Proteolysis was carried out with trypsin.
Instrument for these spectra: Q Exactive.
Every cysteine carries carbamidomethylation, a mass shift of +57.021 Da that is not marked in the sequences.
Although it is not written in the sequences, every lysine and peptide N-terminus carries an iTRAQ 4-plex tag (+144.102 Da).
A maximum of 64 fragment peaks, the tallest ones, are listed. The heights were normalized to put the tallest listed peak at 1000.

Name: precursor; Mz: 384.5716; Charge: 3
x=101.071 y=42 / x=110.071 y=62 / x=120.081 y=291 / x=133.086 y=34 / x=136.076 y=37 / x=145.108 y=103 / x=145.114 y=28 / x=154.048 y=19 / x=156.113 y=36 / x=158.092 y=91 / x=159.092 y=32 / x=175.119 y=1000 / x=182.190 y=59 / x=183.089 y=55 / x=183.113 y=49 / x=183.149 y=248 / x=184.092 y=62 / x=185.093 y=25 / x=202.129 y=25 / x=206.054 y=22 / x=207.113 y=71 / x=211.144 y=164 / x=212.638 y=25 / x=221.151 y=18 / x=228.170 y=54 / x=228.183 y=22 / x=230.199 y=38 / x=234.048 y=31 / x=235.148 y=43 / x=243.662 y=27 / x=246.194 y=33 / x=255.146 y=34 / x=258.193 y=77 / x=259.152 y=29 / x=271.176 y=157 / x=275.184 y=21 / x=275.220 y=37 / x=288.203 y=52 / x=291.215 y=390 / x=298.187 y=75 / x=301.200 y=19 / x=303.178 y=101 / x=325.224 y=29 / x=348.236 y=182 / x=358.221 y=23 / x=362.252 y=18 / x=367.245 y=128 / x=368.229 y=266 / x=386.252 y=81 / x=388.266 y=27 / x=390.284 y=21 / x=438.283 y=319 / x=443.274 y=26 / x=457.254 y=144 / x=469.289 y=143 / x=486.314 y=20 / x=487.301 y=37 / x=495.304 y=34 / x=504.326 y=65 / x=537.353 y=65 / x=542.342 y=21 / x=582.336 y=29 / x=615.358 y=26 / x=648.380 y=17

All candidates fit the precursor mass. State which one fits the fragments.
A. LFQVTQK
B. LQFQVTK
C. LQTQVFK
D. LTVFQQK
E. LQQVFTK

C, peptide LQTQVFK.

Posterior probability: 0.98
Identified fragments: 291.22 [y1] | 438.28 [y2] | 120.08 [imm. F] | 469.29 [b3-H2O] | 145.11 [cleaved tag] | 386.25 [b2] | 258.19 [b1] | 537.35 [y3] | 101.07 [imm. Q] | 230.20 [a1] | 487.30 [b3] | 615.36 [b4] | 648.38 [y4-NH3]